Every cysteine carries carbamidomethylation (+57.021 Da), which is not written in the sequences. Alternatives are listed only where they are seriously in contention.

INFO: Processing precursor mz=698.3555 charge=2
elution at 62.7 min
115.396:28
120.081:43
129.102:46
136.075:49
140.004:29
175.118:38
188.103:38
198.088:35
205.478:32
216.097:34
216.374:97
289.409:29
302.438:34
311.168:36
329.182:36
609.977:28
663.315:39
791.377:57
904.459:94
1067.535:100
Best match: NTLYLQM(+15.99)NNLR
Chance of being right: 99%
Formula: C59H98N18O19S
Calculated mass: 1394.6976 Da
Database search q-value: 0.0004
From protein: Probable non-functional immunoglobulin heavy variable 3-38 (IGHV3-38, A0A0C4DH36)
Organism: Homo sapiens
Precursor neutral mass: 1394.696 Da
Order not shown by the fragments: N1-T2, M7-L10
Annotated peaks: immonium Y = 136.08, y1 = 175.12, a2 = 188.10, b2-H2O = 198.09, b2 = 216.10, b3-H2O = 311.17, b3 = 329.18, y5 = 663.32, y6 = 791.38, y7 = 904.46, y8 = 1067.54

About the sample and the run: Sample organism: Homo sapiens. Experimental condition: material: wound fluid; clinical group: fingertip amputation wound; treatment: silicone finger cap. Protein digestion was performed with trypsin. Note that the instrument was Q Exactive HF.